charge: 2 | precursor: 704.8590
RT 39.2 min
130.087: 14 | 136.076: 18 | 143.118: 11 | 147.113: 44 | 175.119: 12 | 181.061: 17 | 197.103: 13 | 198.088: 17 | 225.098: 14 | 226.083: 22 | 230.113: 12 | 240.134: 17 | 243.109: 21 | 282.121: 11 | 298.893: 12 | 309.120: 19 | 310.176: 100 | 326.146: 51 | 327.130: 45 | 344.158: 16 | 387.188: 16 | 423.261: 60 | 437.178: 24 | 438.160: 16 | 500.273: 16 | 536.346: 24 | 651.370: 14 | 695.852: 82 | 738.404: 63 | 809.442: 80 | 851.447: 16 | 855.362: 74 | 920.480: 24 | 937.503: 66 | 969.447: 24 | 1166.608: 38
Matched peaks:
  130.087 y1-NH3+
  136.076 imm(Y)
  147.113 y1+
  225.098 b2-H2O+
  226.083 b2-NH3+
  230.113 internal-TQ
  243.109 b2+
  310.176 y2+
  326.146 b3-H2O+
  327.130 b3-NH3+
  344.158 b3+
  387.188 internal-ASDI
  423.261 y3+
  536.346 y4+
  651.370 y5+
  695.852 precursor-H2O++
  738.404 y6+
  809.442 y7+
  855.362 b8-H2O+
  920.480 y8-NH3+
  937.503 y8+
  1166.608 y10+
Best match: QNTQQASDILYK
Conf.: almost certain
Lower-ranked matches: none
Molecular formula: C60H97N17O22; Calculated monoisotopic mass: 1407.6994 Da; Intensity explained: 80%; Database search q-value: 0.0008; Protein match: Nebulin (Neb, A0A571BF58); Residues the ladder does not order: Q1-N2

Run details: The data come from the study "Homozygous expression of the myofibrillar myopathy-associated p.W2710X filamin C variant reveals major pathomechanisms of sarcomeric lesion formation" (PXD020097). The origin of the sample is Mus musculus. Sample details: material: soleus muscle fiber sarcoplasm, laser-microdissected; extract: tryptic digest. Peptides were generated by digestion with trypsin. The mass spectrometer used for acquisition was Q Exactive.